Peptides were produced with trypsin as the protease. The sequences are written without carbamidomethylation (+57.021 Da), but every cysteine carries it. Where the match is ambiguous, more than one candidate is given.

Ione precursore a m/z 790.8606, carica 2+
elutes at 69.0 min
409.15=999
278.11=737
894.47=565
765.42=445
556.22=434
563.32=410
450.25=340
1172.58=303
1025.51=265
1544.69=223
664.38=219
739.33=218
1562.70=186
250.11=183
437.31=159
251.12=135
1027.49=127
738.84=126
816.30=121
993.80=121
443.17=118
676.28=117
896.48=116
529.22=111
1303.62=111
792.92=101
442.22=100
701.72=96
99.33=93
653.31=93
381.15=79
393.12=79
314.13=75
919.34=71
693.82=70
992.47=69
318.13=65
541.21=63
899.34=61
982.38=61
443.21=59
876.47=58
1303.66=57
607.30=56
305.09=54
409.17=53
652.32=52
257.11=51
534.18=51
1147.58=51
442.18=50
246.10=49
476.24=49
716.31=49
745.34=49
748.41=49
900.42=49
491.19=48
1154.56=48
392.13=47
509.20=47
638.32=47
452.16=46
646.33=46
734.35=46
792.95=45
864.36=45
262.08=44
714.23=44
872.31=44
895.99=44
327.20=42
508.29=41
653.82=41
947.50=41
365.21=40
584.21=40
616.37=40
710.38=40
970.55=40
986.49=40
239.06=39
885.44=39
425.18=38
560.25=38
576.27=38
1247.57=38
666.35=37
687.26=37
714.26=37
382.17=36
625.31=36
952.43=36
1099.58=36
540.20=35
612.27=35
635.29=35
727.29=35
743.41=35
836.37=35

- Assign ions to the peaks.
  250.11 (a2+); 278.11 (b2+); 392.13 (b3-NH3+); 409.15 (b3+); 442.18 (internal-YMF); 450.25 (y3+); 556.22 (b4+); 563.32 (y4+); 652.32 (y10++); 664.38 (y5+); 687.26 (b5+); 748.41 (y6-NH3+); 765.42 (y6+); 816.30 (b6+); 876.47 (y7-H2O+); 894.47 (y7+); 899.34 (b7-H2O+); 1025.51 (y8+); 1154.56 (y9-H2O+); 1172.58 (y9+); 1303.62 (y10+)

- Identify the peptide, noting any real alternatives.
  NYMFMETTIFQR
Reliability: 99%

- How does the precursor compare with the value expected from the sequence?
  Error -6.1 ppm vs. calculated m/z 790.8654.

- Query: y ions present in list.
  y3, y4, y5, y6, y7, y8, y9 and y10.

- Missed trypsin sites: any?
  Count: 0.